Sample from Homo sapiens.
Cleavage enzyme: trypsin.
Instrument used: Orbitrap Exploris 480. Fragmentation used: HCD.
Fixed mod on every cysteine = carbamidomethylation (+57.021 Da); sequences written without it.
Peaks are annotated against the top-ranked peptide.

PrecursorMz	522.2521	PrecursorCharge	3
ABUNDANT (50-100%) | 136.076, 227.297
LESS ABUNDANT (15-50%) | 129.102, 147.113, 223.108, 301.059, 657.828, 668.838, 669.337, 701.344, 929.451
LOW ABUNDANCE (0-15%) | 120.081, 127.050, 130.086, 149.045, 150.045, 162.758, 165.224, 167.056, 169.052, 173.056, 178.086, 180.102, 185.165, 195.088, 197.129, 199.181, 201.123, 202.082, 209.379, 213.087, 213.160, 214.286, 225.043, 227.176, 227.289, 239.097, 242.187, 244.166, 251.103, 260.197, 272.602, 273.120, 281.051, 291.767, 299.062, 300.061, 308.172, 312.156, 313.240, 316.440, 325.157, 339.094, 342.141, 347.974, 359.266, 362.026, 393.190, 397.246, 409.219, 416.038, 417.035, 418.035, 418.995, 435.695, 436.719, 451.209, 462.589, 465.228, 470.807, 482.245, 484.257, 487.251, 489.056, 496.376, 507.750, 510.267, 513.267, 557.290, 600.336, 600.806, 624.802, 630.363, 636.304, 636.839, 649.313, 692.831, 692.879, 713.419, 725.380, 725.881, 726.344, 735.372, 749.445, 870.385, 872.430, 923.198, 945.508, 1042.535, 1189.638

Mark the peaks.
- 147.113: y1 +K
- 260.197: y2 +I
- 735.372: y6
- 872.430: y7 +H
- 436.719: y7²⁺
- 1042.535: y9 +LG
- 557.290: y10²⁺ +A
- 600.806: y11²⁺ +S
- 657.828: y12²⁺ +N
- 701.344: y13²⁺ +S
- 251.103: b2 +YS
- 636.304: b6
- 929.451: b9 +GHV
- 465.228: b9²⁺
- 129.102: y1-H2O
- 130.086: y1-NH3
- 242.187: y2-H2O
- 649.313: y12-NH3²⁺
- 692.831: y13-NH3²⁺
- 223.108: a2
- 273.120: internal NSA
- 308.172: internal LGH
- 136.076: imm. Y

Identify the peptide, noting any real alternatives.
YSNSALGHVN(deam)CTIK
Match probability: 0.95

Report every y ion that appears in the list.
y1, y2, y6, y7, y9, y10, y11, y12 and y13.